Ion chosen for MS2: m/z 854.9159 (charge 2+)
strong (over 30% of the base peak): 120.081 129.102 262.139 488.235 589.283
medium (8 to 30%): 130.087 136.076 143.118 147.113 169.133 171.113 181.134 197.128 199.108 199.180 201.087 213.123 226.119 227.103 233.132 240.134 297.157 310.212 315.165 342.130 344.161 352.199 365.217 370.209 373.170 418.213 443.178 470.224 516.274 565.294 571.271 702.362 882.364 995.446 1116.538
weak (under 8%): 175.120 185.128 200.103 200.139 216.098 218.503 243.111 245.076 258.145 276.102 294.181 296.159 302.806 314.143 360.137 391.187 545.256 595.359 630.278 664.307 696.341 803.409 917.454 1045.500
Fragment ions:
imm. F: 120.081
y1-H2O: 129.102
y1-NH3: 130.087
a2: 143.118
y1: 147.113
b2: 171.113
int(TP): 199.108
int(AQ): 200.103
int(NT): 216.098
int(PE): 227.103
b3-H2O: 240.134
int(ED): 245.076
b3: 258.145
y2: 262.139
int(SGM): 276.102
b4-H2O: 297.157
int(AQN): 314.143
b4: 315.165
int(PED): 342.130
y3-H2O: 373.170
y3: 391.187
int(TPED): 443.178
y4-H2O: 470.224
y4: 488.235
y5-H2O: 571.271
y5: 589.283
b7: 664.307
y6: 702.362
y7: 803.409
y8: 917.454
y9: 1045.500
y10: 1116.538
ID: GLSGMFAQNTITPEDK, secure, 99%
Monoisotopic mass: 1707.8138 Da | Bonds covered: 13 of 15 | Taxon: Proteus mirabilis | Residues the ladder does not order: G1-L2, M5-F6

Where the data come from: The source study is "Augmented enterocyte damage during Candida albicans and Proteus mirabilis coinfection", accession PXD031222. Species in the dataset: Candida albicans and Proteus mirabilis HI4320. Sample conditions: strain: HI4320; medium: KBM cell culture medium; treatment: none (unconditioned medium); time: 5 h. The digestion used trypsin. Note that the instrument was Q Exactive HF.